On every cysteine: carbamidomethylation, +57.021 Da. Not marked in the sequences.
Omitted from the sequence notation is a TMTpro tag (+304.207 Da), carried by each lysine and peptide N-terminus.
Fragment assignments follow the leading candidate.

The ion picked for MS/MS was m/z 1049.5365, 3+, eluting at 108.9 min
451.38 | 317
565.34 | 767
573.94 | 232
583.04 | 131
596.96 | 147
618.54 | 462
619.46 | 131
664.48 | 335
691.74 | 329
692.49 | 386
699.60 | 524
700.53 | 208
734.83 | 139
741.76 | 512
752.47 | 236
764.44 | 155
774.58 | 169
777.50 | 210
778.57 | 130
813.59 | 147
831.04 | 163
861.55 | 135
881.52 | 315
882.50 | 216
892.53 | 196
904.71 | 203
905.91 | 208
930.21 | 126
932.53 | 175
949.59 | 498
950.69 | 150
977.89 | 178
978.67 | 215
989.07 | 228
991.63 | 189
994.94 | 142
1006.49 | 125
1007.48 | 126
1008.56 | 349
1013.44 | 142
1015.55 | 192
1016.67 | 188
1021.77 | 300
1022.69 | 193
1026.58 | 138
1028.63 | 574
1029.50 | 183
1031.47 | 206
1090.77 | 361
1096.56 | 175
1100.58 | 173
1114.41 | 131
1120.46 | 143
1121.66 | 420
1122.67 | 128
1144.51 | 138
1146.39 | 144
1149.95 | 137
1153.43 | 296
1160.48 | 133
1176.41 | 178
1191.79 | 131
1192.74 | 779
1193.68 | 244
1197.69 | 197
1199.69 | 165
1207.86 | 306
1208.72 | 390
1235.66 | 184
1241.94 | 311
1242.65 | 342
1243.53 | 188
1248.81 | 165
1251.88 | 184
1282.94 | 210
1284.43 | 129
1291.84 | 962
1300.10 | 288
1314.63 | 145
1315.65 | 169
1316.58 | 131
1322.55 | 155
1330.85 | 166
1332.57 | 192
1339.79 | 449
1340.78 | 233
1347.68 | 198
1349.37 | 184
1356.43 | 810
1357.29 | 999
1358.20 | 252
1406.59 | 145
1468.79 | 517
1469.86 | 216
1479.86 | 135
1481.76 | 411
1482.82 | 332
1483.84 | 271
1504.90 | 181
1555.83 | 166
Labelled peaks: 451.38 y1 +K, 565.34 y2 +N, 664.48 y3 +V, 777.50 y4 +L, 892.53 y5 +D, 949.59 y6 +G, 1096.56 y7 +F, 1197.69 y8 +T, 1504.90 y10 +CM[+15.9949], 904.71 y13++ +ESS, 977.89 y14++ +F, 1013.44 y15++ +A, 774.58 b4, 861.55 b5 +S, 1008.56 b6 +F, 1121.66 b7 +L, 1192.74 b8 +A, 1339.79 b9 +F, 1468.79 b10 +E, 1555.83 b11 +S, 1241.94 b19++, 1291.84 b20++ +V, 932.53 y6-NH3, 1090.77 b16-H2O++, 618.54 a3, 950.69 y6 M+1, 1122.67 b7 M+1, 1193.68 b8 M+1, 1340.78 b9 M+1, 1469.86 b10 M+1
Interpretation: LIDQSFLAFESSCM[+15.9949]TFGDLVNK
Estimated probability: 0.99
Other possibilities: none
Calculated mass: 3145.5961 Da | Source protein: TBC1 domain family member 24 (TBC1D24, Q9ULP9) | Protein positions: 168-189 | Protein's organism: Homo sapiens | Order not shown by the fragments: L1-Q4, C13-M14

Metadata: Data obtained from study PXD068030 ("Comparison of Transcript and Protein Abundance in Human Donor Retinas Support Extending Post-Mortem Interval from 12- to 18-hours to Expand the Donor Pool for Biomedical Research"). This sample is of Homo sapiens origin. Digestion protease: trypsin. Acquired on Orbitrap Eclipse with CID. Fragment tolerance: 0.5 m/z.